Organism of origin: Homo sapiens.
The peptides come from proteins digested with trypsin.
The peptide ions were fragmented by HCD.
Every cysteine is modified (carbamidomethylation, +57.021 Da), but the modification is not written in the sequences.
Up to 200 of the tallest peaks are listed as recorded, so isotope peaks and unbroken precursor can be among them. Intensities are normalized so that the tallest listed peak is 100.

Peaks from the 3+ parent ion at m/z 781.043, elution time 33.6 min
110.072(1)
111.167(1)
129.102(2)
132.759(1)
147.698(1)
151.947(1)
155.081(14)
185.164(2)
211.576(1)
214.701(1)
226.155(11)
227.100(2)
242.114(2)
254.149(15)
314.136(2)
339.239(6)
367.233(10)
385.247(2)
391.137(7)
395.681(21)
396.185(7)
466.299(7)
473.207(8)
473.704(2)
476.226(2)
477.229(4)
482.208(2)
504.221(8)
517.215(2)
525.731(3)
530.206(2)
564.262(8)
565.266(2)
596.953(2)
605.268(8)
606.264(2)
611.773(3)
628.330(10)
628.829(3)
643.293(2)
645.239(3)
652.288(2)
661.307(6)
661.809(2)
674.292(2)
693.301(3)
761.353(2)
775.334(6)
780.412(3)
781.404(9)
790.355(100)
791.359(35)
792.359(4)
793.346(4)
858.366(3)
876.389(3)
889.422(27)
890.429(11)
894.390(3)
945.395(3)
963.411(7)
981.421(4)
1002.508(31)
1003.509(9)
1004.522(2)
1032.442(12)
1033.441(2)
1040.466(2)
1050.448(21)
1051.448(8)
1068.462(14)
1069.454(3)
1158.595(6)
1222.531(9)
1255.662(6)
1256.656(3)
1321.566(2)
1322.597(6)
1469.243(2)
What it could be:
1. [+42.0106]-NDHLTSTTSSPGVIVPESSENK (confidence 90%)
Mods: acetylation on the N-terminus; Molecular formula: C97H157N27O40; Monoisotopic mass: 2340.1081 Da; Intensity explained: 73%; Cleavages seen: 8 of 21; From protein: Geminin (GMNN, O75496); Location: 55-76; Protein's organism: Homo sapiens; Measured neutral mass: 2340.107 Da; Residues the ladder does not order: N1-S10, G12-V13, S19-K22
Assigned peaks:
m/z 110.072: imm. H
m/z 129.102: y1-H2O
m/z 155.081: int. PG
m/z 227.100: int. PE
m/z 242.114: int. SPG
m/z 254.149: int. PGV
m/z 314.136: int. PES
m/z 367.233: int. PGVI
m/z 391.137: b3-H2O
m/z 395.681: y7^2
m/z 396.185: y7^2 M+1
m/z 466.299: int. PGVIV
m/z 477.229: y4
m/z 504.221: b4-H2O
m/z 530.206: int. PESSE
m/z 564.262: y5
m/z 565.266: y5 M+1
m/z 605.268: b5-H2O
m/z 611.773: b12-H2O^2
m/z 628.330: y12^2
m/z 628.829: y12^2 M+1
m/z 661.307: b13-H2O^2
m/z 661.809: b13-H2O^2 M+1
m/z 693.301: y6
m/z 790.355: y7
m/z 791.359: y7 M+1
m/z 792.359: y7 M+2
m/z 793.346: b7-H2O
m/z 889.422: y8
m/z 890.429: y8 M+1
m/z 894.390: b8-H2O
m/z 981.421: b9-H2O
m/z 1002.508: y9
m/z 1003.509: y9 M+1
m/z 1068.462: b10-H2O
m/z 1158.595: y11
m/z 1222.531: b12-H2O
m/z 1255.662: y12
m/z 1256.656: y12 M+1
m/z 1322.597: b13-NH3